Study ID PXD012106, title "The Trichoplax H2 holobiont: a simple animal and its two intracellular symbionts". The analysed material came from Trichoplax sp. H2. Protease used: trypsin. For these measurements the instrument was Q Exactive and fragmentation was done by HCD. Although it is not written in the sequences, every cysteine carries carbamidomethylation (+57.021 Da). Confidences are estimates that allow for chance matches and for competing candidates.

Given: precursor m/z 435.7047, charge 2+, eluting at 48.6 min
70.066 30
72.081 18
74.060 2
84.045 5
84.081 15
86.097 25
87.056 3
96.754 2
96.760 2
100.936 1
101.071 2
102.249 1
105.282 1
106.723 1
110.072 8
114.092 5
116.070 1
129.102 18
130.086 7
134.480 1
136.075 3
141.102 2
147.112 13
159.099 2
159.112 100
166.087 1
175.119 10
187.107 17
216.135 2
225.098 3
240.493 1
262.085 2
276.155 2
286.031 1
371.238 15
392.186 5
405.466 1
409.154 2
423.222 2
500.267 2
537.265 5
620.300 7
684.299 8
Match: SVM(+15.99)NFEK - very strong
Monoisotopic mass: 869.3953 Da; Precursor error: -0.5 ppm; Explained intensity: 65%; Neutral mass: 869.395 Da; Order taken from the database: none
Peak annotations:
70.066 30 ?
72.081 18 immonium V
74.060 2 ?
84.045 5 immonium E-H2O
84.081 15 immonium K-NH3
86.097 25 ?
87.056 3 immonium N
96.754 2 ?
96.760 2 ?
100.936 1 ?
101.071 2 ?
102.249 1 ?
105.282 1 ?
106.723 1 ?
110.072 8 ?
114.092 5 ?
116.070 1 ?
129.102 18 y1-H2O
130.086 7 y1-NH3
134.480 1 ?
136.075 3 ?
141.102 2 ?
147.112 13 y1
159.099 2 ?
159.112 100 a2
166.087 1 ?
175.119 10 ?
187.107 17 b2
216.135 2 ?
225.098 3 ?
240.493 1 ?
262.085 2 int M(+15.99)N
276.155 2 y2
286.031 1 ?
371.238 15 ?
392.186 5 y6²⁺
405.466 1 ?
409.154 2 int M(+15.99)NF
423.222 2 y3
500.267 2 ?
537.265 5 y4
620.300 7 y5-CH4SO
684.299 8 y5